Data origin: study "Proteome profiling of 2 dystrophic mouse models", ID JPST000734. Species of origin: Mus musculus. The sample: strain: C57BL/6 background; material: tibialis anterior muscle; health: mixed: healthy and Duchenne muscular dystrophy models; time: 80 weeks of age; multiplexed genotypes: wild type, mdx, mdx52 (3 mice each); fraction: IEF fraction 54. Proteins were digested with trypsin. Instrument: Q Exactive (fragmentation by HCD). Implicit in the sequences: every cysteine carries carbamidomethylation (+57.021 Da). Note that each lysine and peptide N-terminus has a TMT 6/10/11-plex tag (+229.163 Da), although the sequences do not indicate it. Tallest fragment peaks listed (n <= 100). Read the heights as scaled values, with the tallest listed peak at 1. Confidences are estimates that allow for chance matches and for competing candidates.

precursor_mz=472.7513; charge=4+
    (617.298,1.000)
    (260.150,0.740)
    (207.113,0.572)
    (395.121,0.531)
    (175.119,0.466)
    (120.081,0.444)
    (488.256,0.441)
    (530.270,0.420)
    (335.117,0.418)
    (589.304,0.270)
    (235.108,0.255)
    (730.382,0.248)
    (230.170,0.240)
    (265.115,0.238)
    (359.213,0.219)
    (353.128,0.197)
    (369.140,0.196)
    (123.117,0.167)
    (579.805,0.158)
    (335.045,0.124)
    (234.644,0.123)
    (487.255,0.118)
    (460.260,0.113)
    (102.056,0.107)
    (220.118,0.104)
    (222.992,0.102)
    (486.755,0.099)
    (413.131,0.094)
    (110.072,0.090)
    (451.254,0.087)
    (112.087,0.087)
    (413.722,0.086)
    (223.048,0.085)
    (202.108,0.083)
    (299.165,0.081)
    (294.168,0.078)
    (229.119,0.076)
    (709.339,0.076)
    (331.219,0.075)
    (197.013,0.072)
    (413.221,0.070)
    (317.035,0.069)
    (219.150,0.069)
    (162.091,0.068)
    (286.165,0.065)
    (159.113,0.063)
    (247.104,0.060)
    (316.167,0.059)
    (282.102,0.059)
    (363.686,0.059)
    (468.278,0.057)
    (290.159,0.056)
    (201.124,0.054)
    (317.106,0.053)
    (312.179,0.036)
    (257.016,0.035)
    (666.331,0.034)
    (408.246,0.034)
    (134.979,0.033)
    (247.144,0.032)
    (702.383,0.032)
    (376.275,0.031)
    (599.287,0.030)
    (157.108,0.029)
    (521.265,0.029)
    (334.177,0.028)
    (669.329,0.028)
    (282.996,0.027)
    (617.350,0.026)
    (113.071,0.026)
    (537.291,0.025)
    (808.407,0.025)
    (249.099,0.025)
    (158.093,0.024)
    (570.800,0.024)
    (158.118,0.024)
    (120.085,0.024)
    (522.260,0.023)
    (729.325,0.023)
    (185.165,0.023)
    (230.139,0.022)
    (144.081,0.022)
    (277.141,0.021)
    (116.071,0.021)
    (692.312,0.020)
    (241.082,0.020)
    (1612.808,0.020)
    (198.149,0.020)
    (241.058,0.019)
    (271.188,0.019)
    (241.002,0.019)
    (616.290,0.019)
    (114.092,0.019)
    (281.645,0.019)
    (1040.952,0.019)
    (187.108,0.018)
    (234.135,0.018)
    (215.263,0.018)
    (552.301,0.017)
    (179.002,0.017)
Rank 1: EEEIVSFVEEHRR - confident, 99%
Chemical formula: C79[13C]4H131N22[15N]O27
Calculated monoisotopic mass: 1886.9689 Da
Explained intensity: 60%
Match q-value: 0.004
Order not shown by the fragments: none
Marked peaks: imm(E) (102.056), imm(H) (110.072), imm(R-NH3) (112.087), imm(F) (120.081), y1-H2O+ (157.108), y1-NH3+ (158.093), VS-CO internal (159.113), y1+ (175.119), VS internal (187.108), VE-CO internal (201.124), SF-CO internal (207.113), FV-CO internal (219.150), VE internal (229.119), whole tag (230.170), y3++ (234.644), SF internal (235.108), FV internal (247.144), y4-H2O++ (290.159), HR internal (294.168), y4++ (299.165), VSF-H2O internal (316.167), y2+ (331.219), VSF internal (334.177), b1+ (359.213), y5++ (363.686), y6++ (413.221), y3-NH3+ (451.254), a2+ (460.260), y3+ (468.278), y7++ (486.755), y7++ iso1 (487.255), b2+ (488.256), y8-H2O++ (521.265), y8++ (530.270), y9-H2O++ (570.800), y9++ (579.805), a3+ (589.304), b3-H2O+ (599.287), b3+ (617.298), a4+ (702.383), y5-NH3+ (709.339), b4+ (730.382), y6-NH3+ (808.407)